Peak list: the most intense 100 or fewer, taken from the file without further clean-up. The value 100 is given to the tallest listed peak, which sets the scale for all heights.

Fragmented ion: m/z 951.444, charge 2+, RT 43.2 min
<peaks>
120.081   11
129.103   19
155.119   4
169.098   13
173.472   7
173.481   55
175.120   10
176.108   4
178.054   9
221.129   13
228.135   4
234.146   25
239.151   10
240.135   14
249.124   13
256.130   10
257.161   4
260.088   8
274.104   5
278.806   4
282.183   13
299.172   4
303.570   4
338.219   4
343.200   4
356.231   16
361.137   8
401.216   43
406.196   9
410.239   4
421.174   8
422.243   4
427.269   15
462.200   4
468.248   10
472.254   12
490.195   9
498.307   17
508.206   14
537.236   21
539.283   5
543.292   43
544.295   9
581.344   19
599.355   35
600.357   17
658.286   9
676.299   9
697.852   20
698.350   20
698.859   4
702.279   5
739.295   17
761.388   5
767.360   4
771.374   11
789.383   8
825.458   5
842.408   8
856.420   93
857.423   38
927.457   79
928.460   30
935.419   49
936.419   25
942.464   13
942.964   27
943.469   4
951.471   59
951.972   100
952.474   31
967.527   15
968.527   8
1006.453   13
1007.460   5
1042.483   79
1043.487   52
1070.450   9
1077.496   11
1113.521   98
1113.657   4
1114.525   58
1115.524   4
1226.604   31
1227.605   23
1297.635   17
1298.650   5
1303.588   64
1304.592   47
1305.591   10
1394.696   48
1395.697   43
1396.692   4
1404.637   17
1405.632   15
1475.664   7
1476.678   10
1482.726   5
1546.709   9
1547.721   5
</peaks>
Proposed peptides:
1. FTGDSPALADAPTDAAPER, very high
Elemental formula: C81H124N22O31
Monoisotopic mass: 1900.8803 Da
Backbone bonds with an ion: 13 of 18
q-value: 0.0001
Order not fixed by the main ion series: F1-T2, G3-D4, P12-D14, P17-E18
Assignments:
* 1113.521 = y11
* 856.420 = y8
* 927.457 = y9
* 1042.483 = y10
* 1114.525 = y11 M+1
* 1043.487 = y10 M+1
* 1394.696 = y14
* 543.292 = y5
* 1395.697 = y14 M+1
* 401.216 = y3
* 857.423 = y8 M+1
* 1226.604 = y12
* 928.460 = y9 M+1
* 1227.605 = y12 M+1
* 697.852 = y14^2+
* 698.350 = y14^2+ M+1
* 1297.635 = y13
* 240.135 = internal AAP
* 508.206 = b5
* 221.129 = a2
* 249.124 = b2
* 282.183 = internal PAL
* 169.098 = internal PA
* 472.254 = y4
* 120.081 = imm. F
* 771.374 = b8-18
* 468.248 = internal PALAD
* 256.130 = internal SPA
* 175.120 = y1
* 676.299 = b7
* 658.286 = b7-18
* 544.295 = y5 M+1
* 490.195 = b5-18
* 361.137 = internal TGDS
* 789.383 = b8
* 260.088 = internal GDS
* 421.174 = b4
* 842.408 = b9-18
* 761.388 = a8
* 539.283 = internal PALADA
* 274.104 = internal TGD
* 1396.692 = y14 M+2
* 1115.524 = y11 M+2
Apparently also in the isolation window: KQVAATPEAAPVSDMGDSK (2+), giving y2 234.146, b2 257.161, b3 356.231, y4 406.196, b4 427.269, b5 498.307, y5 537.236, b6 599.355, y7 739.295, y9 935.419, b10 967.527, y10 1006.453, y11 1077.496, y13 1303.588, y14 1404.637, y16 1546.709

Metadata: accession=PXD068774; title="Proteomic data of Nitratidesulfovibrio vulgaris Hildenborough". Sample species: Nitratidesulfovibrio vulgaris str. Hildenborough. The sample: strain: Hildenborough DSM 644; material: whole cell pellet; treatment: no sulfamethoxazole; dose: 0 µM; medium: hydrogen, acetate, sulfate; time: day 31, late stationary phase; extract: tryptic digest of crude extract. Peptides were generated by digestion with trypsin. These are HCD spectra acquired on Orbitrap Fusion.